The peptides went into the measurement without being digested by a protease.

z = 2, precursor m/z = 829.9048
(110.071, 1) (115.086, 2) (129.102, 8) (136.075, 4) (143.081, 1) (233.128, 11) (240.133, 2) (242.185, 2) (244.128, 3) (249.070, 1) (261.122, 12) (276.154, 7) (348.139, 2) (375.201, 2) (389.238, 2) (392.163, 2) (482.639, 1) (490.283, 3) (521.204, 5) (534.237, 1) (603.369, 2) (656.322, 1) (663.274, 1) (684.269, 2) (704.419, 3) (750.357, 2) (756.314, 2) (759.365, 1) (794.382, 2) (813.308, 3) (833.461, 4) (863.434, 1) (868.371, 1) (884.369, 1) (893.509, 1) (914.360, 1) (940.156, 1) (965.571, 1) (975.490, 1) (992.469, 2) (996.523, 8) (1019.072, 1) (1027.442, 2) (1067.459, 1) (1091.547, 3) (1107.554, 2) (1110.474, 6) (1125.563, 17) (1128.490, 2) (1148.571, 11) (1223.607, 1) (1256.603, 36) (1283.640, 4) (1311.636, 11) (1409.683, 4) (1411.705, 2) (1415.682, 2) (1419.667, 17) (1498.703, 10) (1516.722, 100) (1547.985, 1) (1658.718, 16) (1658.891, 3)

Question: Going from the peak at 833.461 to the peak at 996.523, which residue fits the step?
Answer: The gap equals 163.062 and corresponds to tyrosine (Y), which has a residue mass of 163.063.

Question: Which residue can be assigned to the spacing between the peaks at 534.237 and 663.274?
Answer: Observed difference: 129.037. Matching residue: glutamate (E). Residue mass: 129.043.

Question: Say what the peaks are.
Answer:
276.154  y(2)+
389.238  y(3)+
490.283  y(4)+
603.369  y(5)+
704.419  y(6)+
833.461  y(7)+
996.523  y(8)+
1125.563  y(9)+
1256.603  y(10)+
1419.667  y(11)+
1516.722  y(12)+
794.382  y(13)++
143.081  b(2)+
240.133  b(3)+
534.237  b(5)+
663.274  b(6)+
1107.554  y(9)-H2O+
1498.703  y(12)-H2O+
750.357  y(12)-NH3++
115.086  a(2)+
233.128  internal-PY-CO
242.185  internal-LK
261.122  internal-PY
392.163  internal-PYM
521.204  internal-PYME
684.269  internal-PYMEY
813.308  internal-PYMEYE
136.075  immonium Y

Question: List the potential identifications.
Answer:
* AAPYMEYETLTLKE, 99%

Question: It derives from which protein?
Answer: Dipeptidyl peptidase 1 (CTSC, Q3ZCJ8), residues 187 to 200 (shared; other genes: 1).

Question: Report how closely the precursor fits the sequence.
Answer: Theoretical m/z 829.9027; mass error +2.5 ppm.

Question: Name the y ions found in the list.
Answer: y2, y3, y4, y5, y6, y7, y8, y9, y10, y11, y12 and y13.